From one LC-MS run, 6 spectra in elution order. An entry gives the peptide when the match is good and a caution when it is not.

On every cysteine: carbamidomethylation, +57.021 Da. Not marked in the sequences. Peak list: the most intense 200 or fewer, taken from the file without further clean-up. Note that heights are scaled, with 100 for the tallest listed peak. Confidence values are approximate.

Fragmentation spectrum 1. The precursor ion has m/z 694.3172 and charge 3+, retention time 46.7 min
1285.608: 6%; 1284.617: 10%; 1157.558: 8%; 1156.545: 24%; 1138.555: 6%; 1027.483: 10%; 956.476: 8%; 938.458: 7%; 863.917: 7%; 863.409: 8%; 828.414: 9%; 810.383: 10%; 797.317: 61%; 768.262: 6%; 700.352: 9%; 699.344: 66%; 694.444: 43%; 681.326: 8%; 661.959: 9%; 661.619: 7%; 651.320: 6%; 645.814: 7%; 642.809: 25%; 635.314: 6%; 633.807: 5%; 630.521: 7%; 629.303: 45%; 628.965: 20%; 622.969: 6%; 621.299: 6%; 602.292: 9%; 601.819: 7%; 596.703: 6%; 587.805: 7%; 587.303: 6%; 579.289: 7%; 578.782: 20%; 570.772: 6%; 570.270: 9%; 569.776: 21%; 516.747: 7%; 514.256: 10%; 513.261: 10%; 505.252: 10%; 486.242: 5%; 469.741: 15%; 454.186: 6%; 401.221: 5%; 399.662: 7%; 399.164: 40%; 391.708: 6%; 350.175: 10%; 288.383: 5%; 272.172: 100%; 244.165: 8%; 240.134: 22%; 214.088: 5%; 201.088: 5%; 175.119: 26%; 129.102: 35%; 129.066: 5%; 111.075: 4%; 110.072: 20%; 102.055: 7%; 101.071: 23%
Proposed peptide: EKADREVQAEQPSSSS[Phospho]PR
Confidence: 75%
Other candidates: EKADREVQAEQPSSS[Phospho]SPR, probability 10%; EKADREVQAEQPSS[Phospho]SSPR, probability 5%
Measured neutral mass: 2079.930 Da
Fragment ions, taking the likeliest candidate: 272.17 y2, 699.34 y7-98, 797.32 y7, 399.16 y7(2+), 175.12 y1, 642.81 b11(2+), 1156.55 b10, 101.07 imm Q, 240.13 b2-18, 569.78 b10-18(2+), 578.78 b10(2+), 469.74 b8-18(2+), 1027.48 y10-98, 514.26 b9(2+), 505.25 b9-18(2+), 1284.62 b11, 350.18 y7-98(2+), 602.29 y6-98, 570.27 b10-17(2+), 700.35 y7-98 iso1, 828.41 b7, 863.41 y16-98(2+), 1157.56 b10 iso1, 956.48 b8, 579.29 b10(2+) iso1, 863.92 y16-98(2+) iso1, 938.46 b8-18, 102.06 a1, 399.66 y7(2+) iso1, 1138.56 b10-18, 570.77 b10-17(2+) iso1, 454.19 y8-18(2+), 633.81 b11-18(2+), 201.09 int(AE)

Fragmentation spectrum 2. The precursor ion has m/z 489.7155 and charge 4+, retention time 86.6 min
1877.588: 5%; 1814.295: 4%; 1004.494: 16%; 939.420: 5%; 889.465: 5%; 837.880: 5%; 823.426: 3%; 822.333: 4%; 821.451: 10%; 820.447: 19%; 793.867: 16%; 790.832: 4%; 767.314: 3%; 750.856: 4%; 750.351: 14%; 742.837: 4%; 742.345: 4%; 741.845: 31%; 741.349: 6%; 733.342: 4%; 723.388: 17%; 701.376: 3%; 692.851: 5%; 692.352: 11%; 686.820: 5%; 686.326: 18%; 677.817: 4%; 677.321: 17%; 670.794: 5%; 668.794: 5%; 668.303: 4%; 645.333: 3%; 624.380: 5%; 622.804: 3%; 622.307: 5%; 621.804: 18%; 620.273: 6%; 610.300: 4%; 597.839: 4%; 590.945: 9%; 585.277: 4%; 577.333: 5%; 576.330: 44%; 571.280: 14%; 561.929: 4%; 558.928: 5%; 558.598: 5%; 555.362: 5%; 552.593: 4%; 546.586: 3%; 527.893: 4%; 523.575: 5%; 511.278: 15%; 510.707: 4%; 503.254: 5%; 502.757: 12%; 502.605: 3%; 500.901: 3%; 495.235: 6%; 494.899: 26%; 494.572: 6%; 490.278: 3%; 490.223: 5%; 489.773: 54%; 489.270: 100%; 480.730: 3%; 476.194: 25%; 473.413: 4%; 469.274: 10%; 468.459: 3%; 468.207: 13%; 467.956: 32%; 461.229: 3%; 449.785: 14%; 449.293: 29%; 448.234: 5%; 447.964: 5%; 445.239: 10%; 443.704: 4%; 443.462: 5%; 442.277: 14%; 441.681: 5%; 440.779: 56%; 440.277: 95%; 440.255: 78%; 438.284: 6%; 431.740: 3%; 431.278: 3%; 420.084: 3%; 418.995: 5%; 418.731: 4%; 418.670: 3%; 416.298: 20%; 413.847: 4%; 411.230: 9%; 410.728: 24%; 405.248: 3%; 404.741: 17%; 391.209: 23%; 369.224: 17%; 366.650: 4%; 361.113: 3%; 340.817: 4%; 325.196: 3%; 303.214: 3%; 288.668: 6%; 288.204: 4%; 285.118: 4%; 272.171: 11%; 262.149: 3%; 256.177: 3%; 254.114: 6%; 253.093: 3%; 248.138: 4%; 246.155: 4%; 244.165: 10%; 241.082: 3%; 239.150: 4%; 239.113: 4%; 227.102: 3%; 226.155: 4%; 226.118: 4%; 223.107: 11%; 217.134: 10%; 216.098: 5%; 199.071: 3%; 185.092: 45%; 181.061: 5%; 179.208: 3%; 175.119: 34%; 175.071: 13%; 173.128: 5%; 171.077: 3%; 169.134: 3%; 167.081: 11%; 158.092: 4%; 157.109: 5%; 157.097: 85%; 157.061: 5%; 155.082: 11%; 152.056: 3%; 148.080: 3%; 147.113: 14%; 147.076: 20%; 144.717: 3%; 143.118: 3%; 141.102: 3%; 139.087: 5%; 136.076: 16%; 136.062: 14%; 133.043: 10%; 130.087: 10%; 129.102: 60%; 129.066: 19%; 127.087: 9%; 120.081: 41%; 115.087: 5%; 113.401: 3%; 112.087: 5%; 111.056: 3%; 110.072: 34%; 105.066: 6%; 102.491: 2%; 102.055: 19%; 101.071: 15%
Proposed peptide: SPSSQETHDS[Phospho]PFCLRK
Confidence: 99%
Other candidates: -
Modified residues: phosphorylation on S10; Elemental formula: C78H123N24O31PS; Calculated monoisotopic mass: 1954.8244 Da; Precursor mass error: +4.3 ppm; Measured neutral mass: 1954.833 Da
Fragment ions: 157.10 a2, 129.10 y1-18, 185.09 b2, 576.33 y4, 120.08 imm F, 110.07 imm H, 467.96 y15(4+), 476.19 b9-18(2+), 410.73 y6(2+), 416.30 y3, 820.45 y6, 102.06 imm E, 621.80 y10-98(2+), 686.33 y11-98(2+), 1004.49 y8-98, 793.87 y13-98(2+), 101.07 imm Q, 571.28 y9-98(2+), 750.35 y12-98(2+), 147.11 y1, 468.21 y15(4+) iso1, 502.76 y8-98(2+), 167.08 b2-18, 133.04 imm C(cam), 821.45 y6 iso1, 445.24 y7-98(2+), 130.09 y1-17, 411.23 y6(2+) iso1, 288.67 y4(2+), 620.27 y9(2+), 254.11 b3-18, 889.47 y7-98, 622.31 y10-98(2+) iso1, 503.25 y8-98(2+) iso1, 112.09 imm R-17, 670.79 y10(2+), 577.33 y4 iso1, 790.83 y12-17(2+), 750.86 y12-98(2+) iso1, 413.85 y9(3+), 303.21 y2, 622.80 y10-98(2+) iso2, 468.46 y15(4+) iso2

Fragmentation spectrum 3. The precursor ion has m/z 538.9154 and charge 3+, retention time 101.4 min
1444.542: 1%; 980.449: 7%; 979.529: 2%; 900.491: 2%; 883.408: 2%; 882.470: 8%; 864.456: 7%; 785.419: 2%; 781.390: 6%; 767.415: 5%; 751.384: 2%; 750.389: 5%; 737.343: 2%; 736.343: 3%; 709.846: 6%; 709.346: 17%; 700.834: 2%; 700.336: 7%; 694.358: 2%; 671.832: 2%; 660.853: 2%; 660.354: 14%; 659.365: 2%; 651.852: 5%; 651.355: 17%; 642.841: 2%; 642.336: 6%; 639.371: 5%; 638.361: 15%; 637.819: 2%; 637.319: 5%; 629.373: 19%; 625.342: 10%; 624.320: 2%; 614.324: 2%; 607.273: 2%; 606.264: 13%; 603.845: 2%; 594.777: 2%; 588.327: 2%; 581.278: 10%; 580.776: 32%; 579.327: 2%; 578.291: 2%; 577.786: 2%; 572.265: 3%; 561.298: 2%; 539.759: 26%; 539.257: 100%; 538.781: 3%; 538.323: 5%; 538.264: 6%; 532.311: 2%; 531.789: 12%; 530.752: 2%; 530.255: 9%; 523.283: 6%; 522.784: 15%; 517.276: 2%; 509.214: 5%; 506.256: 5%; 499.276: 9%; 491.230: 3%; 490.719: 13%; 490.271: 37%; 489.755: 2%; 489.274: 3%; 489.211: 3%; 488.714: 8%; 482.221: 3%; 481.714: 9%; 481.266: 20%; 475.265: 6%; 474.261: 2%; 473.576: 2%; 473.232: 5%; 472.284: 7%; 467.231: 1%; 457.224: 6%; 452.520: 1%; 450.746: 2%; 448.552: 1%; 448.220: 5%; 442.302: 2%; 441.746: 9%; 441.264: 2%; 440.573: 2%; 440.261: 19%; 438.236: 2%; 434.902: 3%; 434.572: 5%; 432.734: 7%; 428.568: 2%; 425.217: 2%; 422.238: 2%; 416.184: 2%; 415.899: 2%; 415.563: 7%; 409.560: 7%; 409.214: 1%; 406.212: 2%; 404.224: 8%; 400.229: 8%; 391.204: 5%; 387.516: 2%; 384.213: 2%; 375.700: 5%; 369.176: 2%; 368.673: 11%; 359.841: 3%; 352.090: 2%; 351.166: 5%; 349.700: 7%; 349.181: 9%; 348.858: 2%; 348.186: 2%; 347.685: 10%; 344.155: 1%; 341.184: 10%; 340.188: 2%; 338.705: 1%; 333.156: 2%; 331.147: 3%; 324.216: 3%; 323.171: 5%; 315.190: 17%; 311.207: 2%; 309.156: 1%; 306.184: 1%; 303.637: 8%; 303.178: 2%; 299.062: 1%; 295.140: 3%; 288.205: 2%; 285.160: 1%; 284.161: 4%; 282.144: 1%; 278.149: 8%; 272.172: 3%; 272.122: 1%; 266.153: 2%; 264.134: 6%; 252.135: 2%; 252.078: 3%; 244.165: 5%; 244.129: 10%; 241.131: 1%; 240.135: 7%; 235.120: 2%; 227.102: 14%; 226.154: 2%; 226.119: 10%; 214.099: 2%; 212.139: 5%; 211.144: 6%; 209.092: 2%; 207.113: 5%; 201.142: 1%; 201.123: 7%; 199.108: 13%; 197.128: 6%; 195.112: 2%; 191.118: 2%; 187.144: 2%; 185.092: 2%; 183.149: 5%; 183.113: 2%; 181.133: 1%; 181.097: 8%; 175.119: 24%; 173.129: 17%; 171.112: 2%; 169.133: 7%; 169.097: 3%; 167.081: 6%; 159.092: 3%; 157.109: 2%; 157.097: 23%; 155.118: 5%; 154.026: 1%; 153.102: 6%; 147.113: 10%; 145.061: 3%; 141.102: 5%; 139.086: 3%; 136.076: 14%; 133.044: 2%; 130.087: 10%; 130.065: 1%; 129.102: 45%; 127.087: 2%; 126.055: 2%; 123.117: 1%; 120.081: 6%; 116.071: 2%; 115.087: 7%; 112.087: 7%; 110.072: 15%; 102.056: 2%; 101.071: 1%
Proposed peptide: VGSLT[Phospho]PPSS[Phospho]PKTQR
Confidence: 95%
Other candidates: -
Modified residues: phosphorylation on T5 and phosphorylation on S9; Elemental formula: C62H109N19O27P2; Calculated monoisotopic mass: 1613.7216 Da; Precursor mass error: +1.7 ppm; Measured neutral mass: 1613.724 Da
Fragment ions: 129.10 a2, 490.27 y9-98(2+), 580.78 y10-98(2+), 175.12 y1, 157.10 b2, 629.37 y5, 709.35 y13-98(2+), 315.19 y5(2+), 606.26 b11(2+), 581.28 y10-98(2+) iso1, 226.12 b3-18, 244.13 b3, 530.26 y9-18(2+), 441.75 y8-98(2+), 404.22 y3, 882.47 y8-98, 349.70 y6-98(2+), 980.45 y8, 112.09 imm R-17, 264.13 int(PPS-18), 709.85 y13-98(2+) iso1, 637.32 y11-98(2+), 506.26 p-98(3+), 482.22 y8-17(2+), 139.09 b2-18, 489.21 int(LT[Phospho]PP), 979.53 y9-98, 785.42 y7-98, 157.11 y1-18, 352.09 int(PSS[Phospho]), 530.75 y9-18(2+) iso1, 303.18 y2, 883.41 y7, 637.82 y11-98(2+) iso1, 282.14 int(PPS), 101.07 imm Q, 306.18 y5-18(2+)

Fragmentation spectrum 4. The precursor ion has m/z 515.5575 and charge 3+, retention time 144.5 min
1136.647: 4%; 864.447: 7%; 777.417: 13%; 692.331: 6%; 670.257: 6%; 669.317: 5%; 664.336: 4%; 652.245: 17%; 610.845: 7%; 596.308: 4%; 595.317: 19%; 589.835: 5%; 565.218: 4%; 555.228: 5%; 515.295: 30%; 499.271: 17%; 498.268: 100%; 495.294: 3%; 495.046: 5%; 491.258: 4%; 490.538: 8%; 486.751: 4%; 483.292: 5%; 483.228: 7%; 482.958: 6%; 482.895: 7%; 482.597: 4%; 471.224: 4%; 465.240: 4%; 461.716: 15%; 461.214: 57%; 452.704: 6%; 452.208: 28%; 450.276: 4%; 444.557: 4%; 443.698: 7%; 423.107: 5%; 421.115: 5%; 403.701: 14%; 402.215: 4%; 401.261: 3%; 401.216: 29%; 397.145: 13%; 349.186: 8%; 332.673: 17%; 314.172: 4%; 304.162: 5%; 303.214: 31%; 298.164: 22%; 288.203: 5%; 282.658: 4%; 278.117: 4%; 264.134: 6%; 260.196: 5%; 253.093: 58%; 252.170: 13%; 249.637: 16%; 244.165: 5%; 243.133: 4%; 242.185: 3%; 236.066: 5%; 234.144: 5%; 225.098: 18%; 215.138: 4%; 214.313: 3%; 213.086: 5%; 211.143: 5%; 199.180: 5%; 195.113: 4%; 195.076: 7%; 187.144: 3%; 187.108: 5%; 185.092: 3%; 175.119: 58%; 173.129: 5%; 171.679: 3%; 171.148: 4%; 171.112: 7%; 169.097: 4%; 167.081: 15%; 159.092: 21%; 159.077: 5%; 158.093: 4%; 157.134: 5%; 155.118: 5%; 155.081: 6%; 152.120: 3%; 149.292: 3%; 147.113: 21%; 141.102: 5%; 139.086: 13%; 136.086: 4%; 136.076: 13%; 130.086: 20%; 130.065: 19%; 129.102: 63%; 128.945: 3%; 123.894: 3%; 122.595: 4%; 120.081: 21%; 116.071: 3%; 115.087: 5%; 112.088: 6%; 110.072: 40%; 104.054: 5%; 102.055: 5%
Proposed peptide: DHGSWSLS[Phospho]PPPER
Confidence: 99%
Other candidates: -
Modified residues: phosphorylation on S8; Elemental formula: C64H94N19O24P; Calculated monoisotopic mass: 1543.6457 Da; Precursor mass error: +3.2 ppm; Measured neutral mass: 1543.651 Da
Fragment ions: 498.27 y4, 253.09 b2, 175.12 y1, 110.07 imm H, 401.22 y3, 298.16 y5(2+), 159.09 imm W, 595.32 y5, 225.10 a2, 652.25 b6-18, 499.27 y4 iso1, 332.67 y6-98(2+), 249.64 y4(2+), 397.15 b4, 482.90 p-98(3+), 483.23 p-98(3+) iso1, 670.26 b6, 112.09 imm R-17, 304.16 y2, 102.06 imm E, 664.34 y6-98, 195.11 int(PP), 402.22 y3 iso1, 565.22 b5-18, 158.09 y1-17

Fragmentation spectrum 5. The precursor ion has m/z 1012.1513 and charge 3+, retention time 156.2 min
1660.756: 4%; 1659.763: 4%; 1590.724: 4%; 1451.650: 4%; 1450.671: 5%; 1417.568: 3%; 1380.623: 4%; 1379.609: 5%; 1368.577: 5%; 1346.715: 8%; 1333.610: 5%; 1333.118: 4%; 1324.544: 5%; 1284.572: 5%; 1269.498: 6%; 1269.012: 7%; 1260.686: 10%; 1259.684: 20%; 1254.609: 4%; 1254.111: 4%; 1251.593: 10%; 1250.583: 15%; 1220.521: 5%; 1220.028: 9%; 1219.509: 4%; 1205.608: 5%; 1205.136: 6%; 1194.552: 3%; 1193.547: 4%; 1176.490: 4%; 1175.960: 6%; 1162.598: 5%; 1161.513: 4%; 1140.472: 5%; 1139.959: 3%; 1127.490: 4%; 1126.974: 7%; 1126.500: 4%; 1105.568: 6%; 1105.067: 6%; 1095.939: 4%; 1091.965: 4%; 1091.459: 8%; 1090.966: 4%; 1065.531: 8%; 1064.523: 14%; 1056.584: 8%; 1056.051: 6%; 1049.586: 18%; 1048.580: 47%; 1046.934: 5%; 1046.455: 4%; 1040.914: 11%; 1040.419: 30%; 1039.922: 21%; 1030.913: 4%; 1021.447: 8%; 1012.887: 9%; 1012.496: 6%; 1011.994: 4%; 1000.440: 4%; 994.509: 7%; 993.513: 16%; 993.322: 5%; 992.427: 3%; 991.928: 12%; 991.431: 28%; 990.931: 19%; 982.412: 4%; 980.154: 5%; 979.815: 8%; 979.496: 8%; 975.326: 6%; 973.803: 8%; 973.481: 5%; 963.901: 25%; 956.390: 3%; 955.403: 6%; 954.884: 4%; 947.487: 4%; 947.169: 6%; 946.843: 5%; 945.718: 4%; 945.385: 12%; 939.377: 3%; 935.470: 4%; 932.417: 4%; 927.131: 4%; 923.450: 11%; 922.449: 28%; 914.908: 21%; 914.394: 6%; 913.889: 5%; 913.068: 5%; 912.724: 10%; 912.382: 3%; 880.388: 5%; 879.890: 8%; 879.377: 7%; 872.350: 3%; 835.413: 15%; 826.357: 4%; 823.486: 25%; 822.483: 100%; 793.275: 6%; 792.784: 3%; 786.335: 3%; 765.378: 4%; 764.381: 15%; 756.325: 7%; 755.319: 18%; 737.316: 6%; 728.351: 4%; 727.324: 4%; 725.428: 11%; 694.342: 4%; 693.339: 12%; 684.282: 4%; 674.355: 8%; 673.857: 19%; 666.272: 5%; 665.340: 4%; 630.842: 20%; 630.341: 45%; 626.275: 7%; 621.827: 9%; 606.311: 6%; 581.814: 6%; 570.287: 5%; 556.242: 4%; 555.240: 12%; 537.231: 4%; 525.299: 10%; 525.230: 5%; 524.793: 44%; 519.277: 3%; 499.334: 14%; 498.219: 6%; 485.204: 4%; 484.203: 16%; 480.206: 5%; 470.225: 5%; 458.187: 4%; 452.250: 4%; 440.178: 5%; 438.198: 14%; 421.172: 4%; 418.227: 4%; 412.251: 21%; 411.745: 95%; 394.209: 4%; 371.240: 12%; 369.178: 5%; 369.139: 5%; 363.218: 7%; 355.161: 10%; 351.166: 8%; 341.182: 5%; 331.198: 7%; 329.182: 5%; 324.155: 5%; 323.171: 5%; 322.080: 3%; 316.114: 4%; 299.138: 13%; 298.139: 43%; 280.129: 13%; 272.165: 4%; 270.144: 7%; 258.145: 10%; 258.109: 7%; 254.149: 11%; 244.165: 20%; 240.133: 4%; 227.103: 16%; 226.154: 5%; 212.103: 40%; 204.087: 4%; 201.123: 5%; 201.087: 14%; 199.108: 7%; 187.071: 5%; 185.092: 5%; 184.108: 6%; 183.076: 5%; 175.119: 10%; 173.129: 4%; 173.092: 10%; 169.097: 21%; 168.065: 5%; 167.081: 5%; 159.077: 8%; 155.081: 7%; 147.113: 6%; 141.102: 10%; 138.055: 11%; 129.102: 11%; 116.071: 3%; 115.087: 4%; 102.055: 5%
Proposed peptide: ASLGTGTAS[Phospho]PRTS[Phospho]LEVSPNPEPPEKPVR
Confidence: 40%
Other candidates: ASLGTGTAS[Phospho]PRT[Phospho]SLEVSPNPEPPEKPVR, probability 20%; ASLGTGT[Phospho]ASPRTS[Phospho]LEVSPNPEPPEKPVR, probability 5%
Measured neutral mass: 3033.432 Da
Fragment ions, taking the likeliest candidate: 822.48 y7, 411.75 y7(2+), 1048.58 y9, 630.34 y11(2+), 524.79 y9(2+), 823.49 y7 iso1, 412.25 y7(2+) iso1, 1259.68 y11, 630.84 y11(2+) iso1, 244.17 a3, 673.86 y12(2+), 1049.59 y9 iso1, 438.20 int(PNPE), 499.33 y4, 371.24 y3, 725.43 y6, 254.15 b3-18, 525.30 y9(2+) iso1, 175.12 y1, 258.15 int(SLG), 1260.69 y11 iso1, 621.83 y11-17(2+), 674.36 y12(2+) iso1, 979.50 p-98(3+), 1346.72 y12, 159.08 b2, 363.22 y6(2+), 879.38 b17-18(2+), 581.81 y10(2+), 324.16 int(PEP), 102.06 imm E, 329.18 b4, 570.29 b7-18, 452.25 int(PPEK), 1254.11 y23-98(2+), 240.13 int(SLG-18), 728.35 b9-98, 665.34 y12-17(2+), 1254.61 y23-98(2+) iso1, 786.34 b15-18(2+)

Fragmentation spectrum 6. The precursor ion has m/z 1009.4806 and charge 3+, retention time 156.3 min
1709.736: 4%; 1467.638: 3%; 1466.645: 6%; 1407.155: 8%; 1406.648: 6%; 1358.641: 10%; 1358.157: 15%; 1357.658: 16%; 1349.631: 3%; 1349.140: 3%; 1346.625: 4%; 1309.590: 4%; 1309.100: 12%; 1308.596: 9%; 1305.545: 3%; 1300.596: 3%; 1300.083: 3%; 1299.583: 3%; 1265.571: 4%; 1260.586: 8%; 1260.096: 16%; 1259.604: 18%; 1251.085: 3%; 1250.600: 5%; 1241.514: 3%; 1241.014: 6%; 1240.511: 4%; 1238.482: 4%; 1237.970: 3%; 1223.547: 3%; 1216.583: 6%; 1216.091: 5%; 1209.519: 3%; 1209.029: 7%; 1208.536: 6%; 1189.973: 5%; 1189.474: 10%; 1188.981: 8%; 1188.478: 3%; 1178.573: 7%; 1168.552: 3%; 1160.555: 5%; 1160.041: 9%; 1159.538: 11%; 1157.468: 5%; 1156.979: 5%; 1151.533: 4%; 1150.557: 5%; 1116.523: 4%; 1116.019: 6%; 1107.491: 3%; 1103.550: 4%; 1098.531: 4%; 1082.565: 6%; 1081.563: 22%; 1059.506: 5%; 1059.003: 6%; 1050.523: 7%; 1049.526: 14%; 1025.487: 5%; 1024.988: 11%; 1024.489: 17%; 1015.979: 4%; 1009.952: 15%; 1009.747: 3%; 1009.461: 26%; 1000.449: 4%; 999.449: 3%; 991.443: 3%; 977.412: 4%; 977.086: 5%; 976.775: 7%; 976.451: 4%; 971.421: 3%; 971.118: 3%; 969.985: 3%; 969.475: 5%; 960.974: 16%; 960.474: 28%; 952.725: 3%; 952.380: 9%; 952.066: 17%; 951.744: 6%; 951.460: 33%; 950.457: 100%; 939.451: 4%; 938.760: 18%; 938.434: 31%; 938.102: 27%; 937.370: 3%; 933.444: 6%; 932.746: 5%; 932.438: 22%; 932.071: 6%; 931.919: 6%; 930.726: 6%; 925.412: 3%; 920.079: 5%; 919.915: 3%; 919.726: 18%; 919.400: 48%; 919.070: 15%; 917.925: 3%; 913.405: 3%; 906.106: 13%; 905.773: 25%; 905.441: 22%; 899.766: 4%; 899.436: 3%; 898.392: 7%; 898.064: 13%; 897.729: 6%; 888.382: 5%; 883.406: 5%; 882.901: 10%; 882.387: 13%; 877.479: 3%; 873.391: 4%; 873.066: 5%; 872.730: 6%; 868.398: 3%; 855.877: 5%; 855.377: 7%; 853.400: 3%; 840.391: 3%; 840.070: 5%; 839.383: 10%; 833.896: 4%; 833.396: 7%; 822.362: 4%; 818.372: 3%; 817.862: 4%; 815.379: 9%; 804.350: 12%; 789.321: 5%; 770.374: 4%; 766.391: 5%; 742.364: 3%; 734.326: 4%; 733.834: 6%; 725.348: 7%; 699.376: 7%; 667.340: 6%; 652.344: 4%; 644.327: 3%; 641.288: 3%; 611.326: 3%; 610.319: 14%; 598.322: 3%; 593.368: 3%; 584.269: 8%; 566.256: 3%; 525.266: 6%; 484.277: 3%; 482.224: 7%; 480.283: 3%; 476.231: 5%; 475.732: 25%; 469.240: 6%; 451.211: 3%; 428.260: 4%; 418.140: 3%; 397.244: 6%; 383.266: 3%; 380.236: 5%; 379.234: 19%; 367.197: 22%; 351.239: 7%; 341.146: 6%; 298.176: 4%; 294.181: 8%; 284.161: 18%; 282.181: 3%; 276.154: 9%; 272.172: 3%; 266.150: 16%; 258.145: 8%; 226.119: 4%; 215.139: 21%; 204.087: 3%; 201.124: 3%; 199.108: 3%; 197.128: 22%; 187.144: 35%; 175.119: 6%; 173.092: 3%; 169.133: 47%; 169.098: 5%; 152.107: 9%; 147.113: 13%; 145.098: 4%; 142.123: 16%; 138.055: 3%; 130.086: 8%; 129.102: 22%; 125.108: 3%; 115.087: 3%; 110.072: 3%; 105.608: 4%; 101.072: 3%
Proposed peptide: LTPVSLSNS[Phospho]PIKGADCQEVPQDKDGYK
Confidence: 99%
Other candidates: -
Modified residues: phosphorylation on S9; Elemental formula: C126H205N34O48PS; Calculated monoisotopic mass: 3025.4104 Da; Precursor mass error: +3.2 ppm; Measured neutral mass: 3025.420 Da
Fragment ions: 950.46 y8, 187.14 a2, 951.46 y8 iso1, 938.43 y25(3+) iso1, 938.10 y25(3+), 475.73 y8(2+), 197.13 b2-18, 932.44 y8-18, 367.20 y3, 129.10 y1-18, 215.14 b2, 284.16 int(PVS), 1259.60 y23-98(2+), 1024.49 y18(2+), 266.15 int(PVS-18), 1260.10 y23-98(2+) iso1, 1049.53 y9, 610.32 y5, 147.11 y1, 1309.10 y23(2+) iso1, 1159.54 y21-98(2+), 1024.99 y18(2+) iso1, 1308.60 y23(2+), 1160.04 y21-98(2+) iso1, 294.18 b3-18, 130.09 y1-17, 1407.16 y25(2+) iso1, 584.27 int(PQDKD), 1178.57 y10, 725.35 y6, 1209.03 y21(2+) iso1, 482.22 y4, 855.38 y15(2+), 1050.52 y9 iso1, 1406.65 y25(2+), 933.44 y8-18 iso1, 1466.65 y12, 733.83 y12(2+), 1116.02 y20-98(2+), 1208.54 y21(2+), 1059.00 y19-98(2+), 341.15 int(PQD), 469.24 int(PQDK), 525.27 y9(2+), 1216.58 y22-98(2+) iso1, 397.24 int(PVSL), 476.23 y8(2+) iso1, 1216.09 y22-98(2+), 1025.49 y18(2+) iso2, 1059.51 y19-98(2+) iso1, 855.88 y15(2+) iso1, 226.12 int(PQ), 1116.52 y20-98(2+) iso1, 1709.74 y15, 298.18 int(TPV), 1015.98 y18-17(2+), 1151.53 b21(2+), 817.86 y14-18(2+), 598.32 int(PVSLSN), 1467.64 y12 iso1, 199.11 int(TP), 853.40 y7, 1300.08 y23-18(2+) iso1, 101.07 imm Q, 480.28 b5-18, 593.37 b6-18, 484.28 int(PVSLS), 418.14 int(CQE), 641.29 int(PQDKDG), 611.33 y5 iso1, 1300.60 y23-18(2+) iso2, 201.12 int(SL), 1299.58 y23-18(2+)

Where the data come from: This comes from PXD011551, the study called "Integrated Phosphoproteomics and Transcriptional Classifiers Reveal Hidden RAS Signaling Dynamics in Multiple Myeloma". Taxon: Homo sapiens. Cells lysed in guanidine HCl, trypsin digested, desalted on C18, phosphopeptides enriched by Fe3+-IMAC; nanoLC 3.5 h gradient on C18, Q Exactive Plus, data-dependent HCD, label-free. Conditions of this sample: health: multiple myeloma; strain: MM.1S; extract: phosphopeptide enrichment (Fe3+-IMAC). The peptides result from digestion with trypsin. The instrument in this experiment was Q Exactive Plus; ions were fragmented by HCD.